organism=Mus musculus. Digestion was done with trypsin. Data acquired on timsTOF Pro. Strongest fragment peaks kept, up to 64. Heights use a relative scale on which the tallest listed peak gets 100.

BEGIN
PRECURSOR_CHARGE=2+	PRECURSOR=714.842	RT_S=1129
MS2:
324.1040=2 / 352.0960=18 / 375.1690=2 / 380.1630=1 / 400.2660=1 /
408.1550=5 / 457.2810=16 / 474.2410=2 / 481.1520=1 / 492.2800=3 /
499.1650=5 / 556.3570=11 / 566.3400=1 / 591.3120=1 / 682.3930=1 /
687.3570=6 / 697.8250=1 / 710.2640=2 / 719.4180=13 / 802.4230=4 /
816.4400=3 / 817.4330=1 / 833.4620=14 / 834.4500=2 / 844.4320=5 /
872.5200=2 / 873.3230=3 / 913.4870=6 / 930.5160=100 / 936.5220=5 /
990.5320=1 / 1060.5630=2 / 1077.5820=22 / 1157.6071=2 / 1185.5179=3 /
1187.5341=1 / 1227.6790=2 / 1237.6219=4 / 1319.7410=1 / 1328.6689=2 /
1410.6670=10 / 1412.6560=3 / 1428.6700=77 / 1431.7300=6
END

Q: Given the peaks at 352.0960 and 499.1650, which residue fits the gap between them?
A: Measured gap 147.0690 versus residue mass 147.0684: a match to phenylalanine (F).

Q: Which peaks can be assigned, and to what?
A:
y3 +RPK	400.27
y5 +VG	556.36
y6 +Y	719.42
y7 +N	833.46
y8 +P	930.52
y9 +F	1077.58
y10 +C[+57.0215]	1237.62
b2 +[+27.9949]-YC[+57.0215]	352.10
b3 +F	499.17
b5 +PN	710.26
b6 +Y	873.32
b9 +VGR	1185.52
y7-NH3	816.44
y8-NH3	913.49
y9-NH3	1060.56
b3-H2O	481.15
a2	324.10
prec	1428.67
int PNY	375.17
int PNYVGR	687.36

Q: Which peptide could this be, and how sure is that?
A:
1. [+27.9949]-YC[+57.0215]FPNYVGRPK (strong)

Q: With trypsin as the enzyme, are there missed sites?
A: Missed cleavages: none.

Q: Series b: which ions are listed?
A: b2, b3, b5, b6 and b9.